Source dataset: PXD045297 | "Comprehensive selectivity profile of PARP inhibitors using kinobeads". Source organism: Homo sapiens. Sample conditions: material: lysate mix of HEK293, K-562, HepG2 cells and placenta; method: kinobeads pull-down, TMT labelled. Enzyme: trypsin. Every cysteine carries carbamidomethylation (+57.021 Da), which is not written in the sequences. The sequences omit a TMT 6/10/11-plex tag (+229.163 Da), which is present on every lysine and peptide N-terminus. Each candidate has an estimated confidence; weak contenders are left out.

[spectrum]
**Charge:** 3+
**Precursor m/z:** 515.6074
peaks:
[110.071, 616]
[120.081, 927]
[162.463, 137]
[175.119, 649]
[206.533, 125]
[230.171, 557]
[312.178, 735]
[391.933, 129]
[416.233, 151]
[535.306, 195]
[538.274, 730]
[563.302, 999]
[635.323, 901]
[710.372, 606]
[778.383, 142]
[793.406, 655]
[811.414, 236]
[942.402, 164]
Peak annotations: 110.071 immonium H | 120.081 immonium F | 175.119 y(1) | 230.171 intact tag | 312.178 y(2) | 416.233 b(2) | 535.306 a(3) | 538.274 y(4) | 563.302 b(3) | 635.323 y(5) | 710.372 b(4) | 793.406 b(5)-18 | 811.414 b(5)
Best match: EGFFTVPPEHR (almost certain)
Modified residues: only the fixed ones | Formula: C69[13C]4H106N17[15N]O19 | Precursor mass error: +1.1 ppm | Explained intensity: 92% | Bond coverage: 8 of 10 | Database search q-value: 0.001 | Protein match: Cyclin-dependent kinase 10 (CDK10, Q15131) | Residues: 19-29 | Precursor neutral mass: 1543.800 Da | Residues whose order the peaks leave open: E1-G2, P8-E9